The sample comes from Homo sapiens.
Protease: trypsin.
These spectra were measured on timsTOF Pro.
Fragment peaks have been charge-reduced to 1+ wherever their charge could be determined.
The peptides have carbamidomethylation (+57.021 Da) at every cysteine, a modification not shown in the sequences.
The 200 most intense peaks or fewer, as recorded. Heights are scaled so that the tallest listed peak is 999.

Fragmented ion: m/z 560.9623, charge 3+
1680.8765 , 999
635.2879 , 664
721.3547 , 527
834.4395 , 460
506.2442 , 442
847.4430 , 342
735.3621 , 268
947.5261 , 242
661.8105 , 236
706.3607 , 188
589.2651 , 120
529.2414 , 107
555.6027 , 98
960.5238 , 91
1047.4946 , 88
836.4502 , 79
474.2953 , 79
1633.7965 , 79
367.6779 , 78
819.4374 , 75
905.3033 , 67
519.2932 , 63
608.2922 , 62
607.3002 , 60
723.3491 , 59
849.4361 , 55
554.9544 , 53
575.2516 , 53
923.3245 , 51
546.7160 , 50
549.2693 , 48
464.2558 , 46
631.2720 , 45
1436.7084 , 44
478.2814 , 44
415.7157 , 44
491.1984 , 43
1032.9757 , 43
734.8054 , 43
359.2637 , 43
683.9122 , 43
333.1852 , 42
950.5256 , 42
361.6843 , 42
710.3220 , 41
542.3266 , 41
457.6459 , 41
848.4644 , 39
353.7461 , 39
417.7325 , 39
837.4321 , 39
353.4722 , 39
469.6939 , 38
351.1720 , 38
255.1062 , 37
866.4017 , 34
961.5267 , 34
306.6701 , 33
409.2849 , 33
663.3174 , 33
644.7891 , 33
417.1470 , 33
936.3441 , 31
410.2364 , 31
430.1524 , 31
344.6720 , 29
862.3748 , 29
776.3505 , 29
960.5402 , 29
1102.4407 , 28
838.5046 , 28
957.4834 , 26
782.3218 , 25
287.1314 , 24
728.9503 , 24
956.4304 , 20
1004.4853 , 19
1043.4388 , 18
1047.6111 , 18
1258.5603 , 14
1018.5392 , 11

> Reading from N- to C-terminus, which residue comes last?
K = lysine.

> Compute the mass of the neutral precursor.
(m/z − 1.00728) × 3 = 1679.865 Da.

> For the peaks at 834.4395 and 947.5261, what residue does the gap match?
The separation is 113.0866, consistent with leucine or isoleucine (L/I) at residue mass 113.0841.

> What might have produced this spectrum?
- DRPHEVLLCSDLVK, high

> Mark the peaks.
y3: 359.2637
y4: 474.2953
y6: 721.3547
y7: 834.4395
y8: 947.5261
b4: 506.2442
b5: 635.2879
b6²⁺: 367.6779
b7: 847.4430
b8: 960.5238
b11²⁺: 661.8105
b2-NH3: 255.1062
b3-H2O: 351.1720
b7-NH3²⁺: 415.7157
precursor-H2O³⁺: 554.9544
precursor: 1680.8765
b8 isotope: 961.5267

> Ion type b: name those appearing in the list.
b4, b5, b6, b7, b8 and b11.

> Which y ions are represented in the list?
y3, y4, y6, y7 and y8.

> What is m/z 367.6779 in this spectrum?
m/z 367.6779 is b6²⁺: the first 6 residues (DRPHEV), charge 2+.